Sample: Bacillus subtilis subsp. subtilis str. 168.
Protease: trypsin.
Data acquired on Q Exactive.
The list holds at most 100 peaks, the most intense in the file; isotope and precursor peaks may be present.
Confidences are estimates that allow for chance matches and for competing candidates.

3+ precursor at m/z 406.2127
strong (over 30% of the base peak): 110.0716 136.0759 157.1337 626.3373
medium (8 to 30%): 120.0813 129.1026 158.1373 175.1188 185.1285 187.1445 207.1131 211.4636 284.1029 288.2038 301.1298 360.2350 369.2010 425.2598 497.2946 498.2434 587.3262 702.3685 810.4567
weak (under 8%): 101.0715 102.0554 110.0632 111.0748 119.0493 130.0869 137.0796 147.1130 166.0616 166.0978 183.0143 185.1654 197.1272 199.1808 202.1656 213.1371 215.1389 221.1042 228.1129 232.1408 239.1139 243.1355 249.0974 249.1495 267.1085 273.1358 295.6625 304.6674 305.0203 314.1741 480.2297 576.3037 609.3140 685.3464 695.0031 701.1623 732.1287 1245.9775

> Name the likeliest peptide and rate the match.
YHTLNYHLR
Confidence: 0.98
Close rivals: none in contention

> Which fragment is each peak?
110.07 immonium H, 111.07 immonium H 13C, 136.08 immonium Y, 137.08 immonium Y 13C, 175.12 y1, 213.14 y3(2+), 273.14 a2, 288.20 y2, 301.13 b2, 425.26 y3, 685.35 y5-NH3, 702.37 y5

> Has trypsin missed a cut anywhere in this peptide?
None were missed.

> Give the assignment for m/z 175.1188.
m/z 175.1188 = y1; the last residue (R), charge 1+.